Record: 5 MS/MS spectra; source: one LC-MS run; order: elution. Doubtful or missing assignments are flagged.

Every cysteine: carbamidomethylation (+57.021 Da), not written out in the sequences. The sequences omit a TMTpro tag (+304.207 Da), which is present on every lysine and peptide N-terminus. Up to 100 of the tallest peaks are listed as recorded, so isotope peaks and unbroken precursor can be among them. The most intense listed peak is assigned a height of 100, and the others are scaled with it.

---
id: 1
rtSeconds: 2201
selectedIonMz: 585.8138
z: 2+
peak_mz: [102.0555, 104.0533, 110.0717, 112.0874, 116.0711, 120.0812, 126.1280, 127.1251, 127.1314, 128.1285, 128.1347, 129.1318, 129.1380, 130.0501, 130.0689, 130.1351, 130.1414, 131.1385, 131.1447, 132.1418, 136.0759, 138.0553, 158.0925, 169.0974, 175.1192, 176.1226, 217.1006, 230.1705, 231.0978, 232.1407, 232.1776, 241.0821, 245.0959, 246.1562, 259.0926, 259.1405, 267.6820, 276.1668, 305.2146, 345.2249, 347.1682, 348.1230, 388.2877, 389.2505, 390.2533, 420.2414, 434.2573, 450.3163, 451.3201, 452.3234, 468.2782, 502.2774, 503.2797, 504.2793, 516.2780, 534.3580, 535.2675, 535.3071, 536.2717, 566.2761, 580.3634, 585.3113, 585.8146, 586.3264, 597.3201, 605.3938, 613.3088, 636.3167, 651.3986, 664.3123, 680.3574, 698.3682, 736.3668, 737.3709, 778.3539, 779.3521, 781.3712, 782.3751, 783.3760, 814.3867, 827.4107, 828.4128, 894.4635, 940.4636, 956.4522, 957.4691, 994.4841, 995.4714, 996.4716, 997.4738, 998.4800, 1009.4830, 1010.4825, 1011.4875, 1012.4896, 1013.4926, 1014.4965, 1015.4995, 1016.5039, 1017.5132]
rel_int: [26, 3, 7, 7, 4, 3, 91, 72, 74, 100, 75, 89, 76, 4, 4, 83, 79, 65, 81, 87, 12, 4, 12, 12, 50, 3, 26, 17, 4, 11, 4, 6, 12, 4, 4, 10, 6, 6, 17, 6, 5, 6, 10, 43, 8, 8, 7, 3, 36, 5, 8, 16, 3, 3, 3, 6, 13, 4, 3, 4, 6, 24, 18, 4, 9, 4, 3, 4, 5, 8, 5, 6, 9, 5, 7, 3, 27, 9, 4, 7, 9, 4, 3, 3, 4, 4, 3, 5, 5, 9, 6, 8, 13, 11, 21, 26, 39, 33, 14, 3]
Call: ETMDITR as its M+1 isotope (98%)
Theoretical neutral mass: 1168.6083 Da
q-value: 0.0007
Source protein: At5g27820 (At5g27820, Q8LDK5)
Protein positions: 55-61
Species: Arabidopsis thaliana
Order not fixed by the main ion series: M3-D4
Peak labels: 128.1285: reporter ion, 126.1280: reporter ion, 129.1318: reporter ion, 132.1418: reporter ion, 130.1351: reporter ion, 131.1447: reporter ion, 130.1414: reporter ion, 129.1380: reporter ion, 128.1347: reporter ion, 127.1314: reporter ion, 127.1251: reporter ion, 131.1385: reporter ion, 175.1192: y1, 389.2505: y3, 781.3712: b4, 102.0555: immonium E, 585.3113: precursor²⁺, 585.8146: precursor²⁺ M+1, 305.2146: whole tag, 158.0925: y1-NH3, 259.1405: y2-NH3, 782.3751: b4 M+1, 736.3668: y6, 390.2533: y3 M+1, 434.2573: b1, 112.0874: immonium R-NH3, 276.1668: y2, 348.1230: int. TMD, 737.3709: y6 M+1, 535.3071: b2, 783.3760: b4 M+2, 104.0533: immonium M, 894.4635: b5, 176.1226: y1 M+1

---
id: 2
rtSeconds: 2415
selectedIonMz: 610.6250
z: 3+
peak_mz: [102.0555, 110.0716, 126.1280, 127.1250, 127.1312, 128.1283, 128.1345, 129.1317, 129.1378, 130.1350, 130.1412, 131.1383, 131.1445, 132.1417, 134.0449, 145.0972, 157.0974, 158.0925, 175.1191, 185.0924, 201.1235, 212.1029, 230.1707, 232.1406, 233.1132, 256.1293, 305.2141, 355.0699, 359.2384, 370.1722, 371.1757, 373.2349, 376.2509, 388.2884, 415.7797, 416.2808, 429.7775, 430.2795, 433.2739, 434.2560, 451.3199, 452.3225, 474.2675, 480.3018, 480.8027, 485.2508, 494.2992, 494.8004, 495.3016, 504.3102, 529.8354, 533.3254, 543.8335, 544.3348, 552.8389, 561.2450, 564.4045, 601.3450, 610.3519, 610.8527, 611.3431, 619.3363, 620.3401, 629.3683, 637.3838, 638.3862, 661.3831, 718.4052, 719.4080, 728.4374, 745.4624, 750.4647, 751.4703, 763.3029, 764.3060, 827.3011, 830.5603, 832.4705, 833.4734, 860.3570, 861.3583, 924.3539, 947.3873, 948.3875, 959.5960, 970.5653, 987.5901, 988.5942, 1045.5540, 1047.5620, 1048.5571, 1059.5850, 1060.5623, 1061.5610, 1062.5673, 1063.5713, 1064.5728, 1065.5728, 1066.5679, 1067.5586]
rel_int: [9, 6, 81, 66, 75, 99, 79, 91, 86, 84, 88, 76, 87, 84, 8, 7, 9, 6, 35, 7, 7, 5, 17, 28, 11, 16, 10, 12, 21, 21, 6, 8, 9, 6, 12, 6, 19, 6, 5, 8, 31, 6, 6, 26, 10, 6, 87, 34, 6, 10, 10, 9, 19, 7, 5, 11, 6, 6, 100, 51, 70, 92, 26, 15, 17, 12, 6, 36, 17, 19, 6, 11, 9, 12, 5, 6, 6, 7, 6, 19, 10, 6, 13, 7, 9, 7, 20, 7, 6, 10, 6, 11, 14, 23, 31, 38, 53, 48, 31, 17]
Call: AGADVVSPSDMM[+15.9949]DGR as its M+2 isotope (55%); or AGADVVSPSDM[+15.9949]MDGR as its M+2 isotope (45%)
These differ only in where the modification sits.
Peak labels, taking the likeliest candidate: 128.1283: reporter ion, 619.3363: b4, 129.1317: reporter ion, 130.1412: reporter ion, 131.1445: reporter ion, 129.1378: reporter ion, 130.1350: reporter ion, 132.1417: reporter ion, 126.1280: reporter ion, 128.1345: reporter ion, 131.1383: reporter ion, 127.1312: reporter ion, 127.1250: reporter ion, 718.4052: b5, 175.1191: y1, 232.1406: y2, 620.3401: b4 M+1, 860.3570: y8-CH4SO, 719.4080: b5 M+1, 947.3873: y9-CH4SO, 763.3029: y7-CH4SO, 561.2450: y5-CH4SO, 861.3583: y8-CH4SO M+1, 305.2141: whole tag, 504.3102: b3, 376.2509: b1, 948.3875: y9-CH4SO M+1, 158.0925: y1-NH3, 924.3539: y8, 827.3011: y7, 433.2739: b2, 764.3060: y7-CH4SO M+1

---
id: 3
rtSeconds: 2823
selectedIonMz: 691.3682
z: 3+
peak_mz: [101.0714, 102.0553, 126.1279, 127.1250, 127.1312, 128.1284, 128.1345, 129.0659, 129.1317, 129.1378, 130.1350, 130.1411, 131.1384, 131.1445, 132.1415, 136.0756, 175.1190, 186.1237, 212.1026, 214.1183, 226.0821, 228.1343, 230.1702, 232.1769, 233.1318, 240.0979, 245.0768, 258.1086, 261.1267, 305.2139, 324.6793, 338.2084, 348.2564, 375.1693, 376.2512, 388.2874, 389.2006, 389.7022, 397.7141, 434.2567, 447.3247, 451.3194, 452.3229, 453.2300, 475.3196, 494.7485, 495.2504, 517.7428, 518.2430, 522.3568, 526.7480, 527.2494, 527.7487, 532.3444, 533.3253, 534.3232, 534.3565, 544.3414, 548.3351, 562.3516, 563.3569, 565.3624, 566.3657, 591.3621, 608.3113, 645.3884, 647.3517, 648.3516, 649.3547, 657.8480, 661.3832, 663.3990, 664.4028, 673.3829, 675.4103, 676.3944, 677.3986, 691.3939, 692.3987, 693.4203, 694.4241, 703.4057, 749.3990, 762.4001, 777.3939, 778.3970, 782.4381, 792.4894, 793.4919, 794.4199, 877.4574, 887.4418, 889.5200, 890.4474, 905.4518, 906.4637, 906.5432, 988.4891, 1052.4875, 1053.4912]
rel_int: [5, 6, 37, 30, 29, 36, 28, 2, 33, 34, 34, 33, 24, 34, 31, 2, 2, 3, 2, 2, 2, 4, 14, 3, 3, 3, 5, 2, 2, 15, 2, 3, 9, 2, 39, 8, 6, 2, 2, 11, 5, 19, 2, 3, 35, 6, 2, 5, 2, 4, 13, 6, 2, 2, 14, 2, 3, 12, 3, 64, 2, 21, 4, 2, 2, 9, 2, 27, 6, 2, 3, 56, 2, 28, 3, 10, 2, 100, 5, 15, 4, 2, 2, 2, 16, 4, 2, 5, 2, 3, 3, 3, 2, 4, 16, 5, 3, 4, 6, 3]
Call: EVDEQM[+15.9949]INVQNK as its M+1 isotope (65%); or EVDEQM[+15.9949]LNVQNK as its M+1 isotope (30%); or EVDEQM[+15.9949]IN[+0.9840]VQNK (5%)
Peak labels, taking the likeliest candidate: 126.1279: reporter ion, 128.1284: reporter ion, 130.1350: reporter ion, 129.1378: reporter ion, 131.1445: reporter ion, 130.1411: reporter ion, 129.1317: reporter ion, 132.1415: reporter ion, 127.1250: reporter ion, 127.1312: reporter ion, 128.1345: reporter ion, 648.3516: b3, 131.1384: reporter ion, 565.3624: y2, 451.3194: y1, 905.4518: b5, 777.3939: b4, 693.4203: y3, 305.2139: whole tag, 533.3253: b2, 434.2567: b1, 676.3944: y3-NH3, 102.0553: immonium E, 649.3547: b3 M+1, 1052.4875: b6, 792.4894: y4, 101.0714: immonium Q, 778.3970: b4 M+1, 988.4891: b6-CH4SO, 694.4241: y3 M+1, 566.3657: y2 M+1, 887.4418: b5-H2O, 675.4103: y3-H2O, 548.3351: y2-NH3, 877.4574: a5, 1053.4912: b6 M+1, 452.3229: y1 M+1, 749.3990: a4, 375.1693: int. M[+15.9949]IN, 677.3986: y3-NH3 M+1, 793.4919: y4 M+1

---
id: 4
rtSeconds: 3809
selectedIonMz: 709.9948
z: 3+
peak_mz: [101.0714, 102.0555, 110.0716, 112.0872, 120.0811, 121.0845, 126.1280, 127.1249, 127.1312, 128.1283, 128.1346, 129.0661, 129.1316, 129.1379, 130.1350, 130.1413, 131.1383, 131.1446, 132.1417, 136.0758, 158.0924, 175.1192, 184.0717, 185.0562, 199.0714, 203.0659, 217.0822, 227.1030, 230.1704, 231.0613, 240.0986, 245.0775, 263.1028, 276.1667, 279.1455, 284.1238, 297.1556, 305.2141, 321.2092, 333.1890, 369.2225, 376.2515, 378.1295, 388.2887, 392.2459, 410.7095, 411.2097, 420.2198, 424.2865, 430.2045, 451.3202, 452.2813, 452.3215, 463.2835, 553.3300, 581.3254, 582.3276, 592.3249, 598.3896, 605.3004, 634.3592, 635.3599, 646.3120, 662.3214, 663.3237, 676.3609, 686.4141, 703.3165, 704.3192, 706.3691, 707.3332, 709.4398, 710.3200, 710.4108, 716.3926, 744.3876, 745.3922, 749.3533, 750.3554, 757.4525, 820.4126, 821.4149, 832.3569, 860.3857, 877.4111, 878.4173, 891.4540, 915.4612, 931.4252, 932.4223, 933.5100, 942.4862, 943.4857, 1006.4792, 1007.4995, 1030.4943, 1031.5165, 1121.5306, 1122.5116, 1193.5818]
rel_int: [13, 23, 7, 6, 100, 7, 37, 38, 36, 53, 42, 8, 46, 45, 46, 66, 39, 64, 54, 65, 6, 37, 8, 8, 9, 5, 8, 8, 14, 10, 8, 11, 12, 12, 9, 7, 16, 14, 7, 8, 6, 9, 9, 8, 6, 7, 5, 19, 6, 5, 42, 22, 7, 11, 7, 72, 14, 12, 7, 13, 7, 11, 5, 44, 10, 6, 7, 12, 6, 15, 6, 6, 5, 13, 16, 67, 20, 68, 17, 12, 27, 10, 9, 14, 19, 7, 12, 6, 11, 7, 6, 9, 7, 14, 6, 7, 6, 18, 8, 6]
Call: FEYFDDEQSGGQSGTR as its M+1 isotope (99%)
Theoretical neutral mass: 2125.9513 Da
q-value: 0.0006
Order not fixed by the main ion series: D6-E7, G11-Q12
Peak labels: 120.0811: immonium F, 581.3254: b2, 749.3533: y8, 744.3876: b3, 130.1413: reporter ion, 136.0758: immonium Y, 131.1446: reporter ion, 132.1417: reporter ion, 128.1283: reporter ion, 130.1350: reporter ion, 129.1316: reporter ion, 129.1379: reporter ion, 662.3214: y7, 128.1346: reporter ion, 131.1383: reporter ion, 127.1249: reporter ion, 126.1280: reporter ion, 175.1192: y1, 127.1312: reporter ion, 102.0555: immonium E, 452.2813: b1, 745.3922: b3 M+1, 877.4111: y9, 420.2198: y4, 750.3554: y8 M+1, 716.3926: a3, 305.2141: whole tag, 582.3276: b2 M+1, 1006.4792: b5, 860.3857: y9-NH3, 605.3004: y6, 101.0714: immonium Q, 891.4540: b4, 263.1028: int. FD, 276.1667: y2, 245.0775: int. DE, 231.0613: int. DD, 663.3237: y7 M+1, 378.1295: int. FDD, 333.1890: y3, 217.0822: int. DE-CO, 878.4173: y9 M+1, 553.3300: a2, 121.0845: immonium F M+1, 158.0924: y1-NH3, 112.0872: immonium R-NH3, 424.2865: a1, 430.2045: y9-H2O²⁺, 203.0659: int. DD-CO

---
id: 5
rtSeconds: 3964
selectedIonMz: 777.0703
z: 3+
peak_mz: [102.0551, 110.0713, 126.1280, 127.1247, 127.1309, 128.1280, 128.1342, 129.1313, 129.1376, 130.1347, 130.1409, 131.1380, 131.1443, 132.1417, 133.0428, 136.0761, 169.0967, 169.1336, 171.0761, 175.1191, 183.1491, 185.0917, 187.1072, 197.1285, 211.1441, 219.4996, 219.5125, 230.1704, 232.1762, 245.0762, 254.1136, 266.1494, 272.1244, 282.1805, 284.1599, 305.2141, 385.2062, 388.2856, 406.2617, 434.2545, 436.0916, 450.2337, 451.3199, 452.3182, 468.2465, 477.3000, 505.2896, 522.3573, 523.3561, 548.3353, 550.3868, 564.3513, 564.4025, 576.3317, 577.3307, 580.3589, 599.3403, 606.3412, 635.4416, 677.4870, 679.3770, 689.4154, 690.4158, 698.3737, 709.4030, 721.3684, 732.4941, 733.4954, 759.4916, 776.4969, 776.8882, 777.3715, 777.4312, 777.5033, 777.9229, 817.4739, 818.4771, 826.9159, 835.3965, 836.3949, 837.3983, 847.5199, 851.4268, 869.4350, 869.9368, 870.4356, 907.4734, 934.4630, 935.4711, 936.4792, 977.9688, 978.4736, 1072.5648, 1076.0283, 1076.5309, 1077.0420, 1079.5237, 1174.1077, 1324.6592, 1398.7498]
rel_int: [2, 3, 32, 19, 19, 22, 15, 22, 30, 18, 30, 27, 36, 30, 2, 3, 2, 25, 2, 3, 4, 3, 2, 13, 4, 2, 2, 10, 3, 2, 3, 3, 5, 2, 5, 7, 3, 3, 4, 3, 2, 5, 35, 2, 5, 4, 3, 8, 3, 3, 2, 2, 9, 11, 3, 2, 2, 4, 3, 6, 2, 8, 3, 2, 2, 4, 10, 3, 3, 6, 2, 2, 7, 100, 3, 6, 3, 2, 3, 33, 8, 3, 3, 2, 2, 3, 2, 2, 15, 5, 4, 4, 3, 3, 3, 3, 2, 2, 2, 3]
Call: EAALQCCDEVDPLAK as its M+2 isotope (99%)
Theoretical neutral mass: 2326.1794 Da
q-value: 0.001
Order not fixed by the main ion series: C6-V10
Peak labels: 131.1443: reporter ion, 451.3199: y1, 126.1280: reporter ion, 132.1417: reporter ion, 130.1409: reporter ion, 129.1376: reporter ion, 131.1380: reporter ion, 128.1280: reporter ion, 129.1313: reporter ion, 127.1247: reporter ion, 127.1309: reporter ion, 130.1347: reporter ion, 128.1342: reporter ion, 576.3317: b3, 732.4941: y4, 689.4154: b4, 522.3573: y2, 305.2141: whole tag, 817.4739: b5, 406.2617: a1, 477.3000: a2, 733.4954: y4 M+1, 635.4416: y3, 505.2896: b2, 577.3307: b3 M+1, 434.2545: b1, 548.3353: a3, 690.4158: b4 M+1, 818.4771: b5 M+1, 847.5199: y5, 523.3561: y2 M+1, 133.0428: immonium C(cam), 102.0551: immonium E, 282.1805: int. PLA

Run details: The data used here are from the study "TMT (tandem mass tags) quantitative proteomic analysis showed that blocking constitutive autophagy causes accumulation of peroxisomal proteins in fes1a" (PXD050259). Sample organism: Arabidopsis thaliana. The sample: material: seedlings; medium: MS solid medium. The proteins underwent trypsin digestion. Recorded with HCD fragmentation (instrument: Q Exactive HF).